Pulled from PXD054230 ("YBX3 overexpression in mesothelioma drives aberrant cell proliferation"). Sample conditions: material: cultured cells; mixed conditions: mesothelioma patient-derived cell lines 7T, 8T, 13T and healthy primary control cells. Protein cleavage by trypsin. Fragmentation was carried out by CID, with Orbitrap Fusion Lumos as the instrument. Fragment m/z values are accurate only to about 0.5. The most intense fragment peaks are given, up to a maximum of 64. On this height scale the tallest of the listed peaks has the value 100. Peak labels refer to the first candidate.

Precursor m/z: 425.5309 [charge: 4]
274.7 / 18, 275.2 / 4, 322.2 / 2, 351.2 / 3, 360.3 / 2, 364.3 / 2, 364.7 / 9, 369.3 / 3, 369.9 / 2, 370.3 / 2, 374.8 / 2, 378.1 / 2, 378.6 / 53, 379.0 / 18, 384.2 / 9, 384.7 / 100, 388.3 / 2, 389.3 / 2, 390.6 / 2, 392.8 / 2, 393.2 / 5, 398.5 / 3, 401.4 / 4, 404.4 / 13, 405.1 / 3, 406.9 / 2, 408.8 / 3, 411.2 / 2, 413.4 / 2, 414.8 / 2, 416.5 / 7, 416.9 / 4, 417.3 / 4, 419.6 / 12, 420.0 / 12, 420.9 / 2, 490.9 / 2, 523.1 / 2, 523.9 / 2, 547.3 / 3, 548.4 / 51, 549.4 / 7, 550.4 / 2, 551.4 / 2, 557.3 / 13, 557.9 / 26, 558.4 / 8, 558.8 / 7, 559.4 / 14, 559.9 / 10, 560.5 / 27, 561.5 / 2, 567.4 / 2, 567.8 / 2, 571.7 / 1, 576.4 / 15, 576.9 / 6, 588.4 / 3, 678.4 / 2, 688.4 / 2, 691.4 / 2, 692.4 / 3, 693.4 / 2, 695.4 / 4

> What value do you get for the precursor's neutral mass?
In daltons, 1698.094, from (m/z − 1.00728) × 4.

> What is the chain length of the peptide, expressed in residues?
A total of 7 residues.

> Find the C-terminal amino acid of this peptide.
K, lysine.

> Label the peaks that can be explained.
548.4,y2
274.7,y2++
695.4,y3
576.4,b5++
549.4,y2 iso1

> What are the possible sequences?
(+304.21)-K(+304.21)PGIFPK(+304.21), probability 90%

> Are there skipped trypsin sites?
Missed sites: 0.

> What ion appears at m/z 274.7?
The peak at m/z 274.7 comes from y2++, that is, the last 2 residues (PK), charge 2+.

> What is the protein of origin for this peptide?
La-related protein 7 (LARP7, Q4G0J3), residues 196 to 202.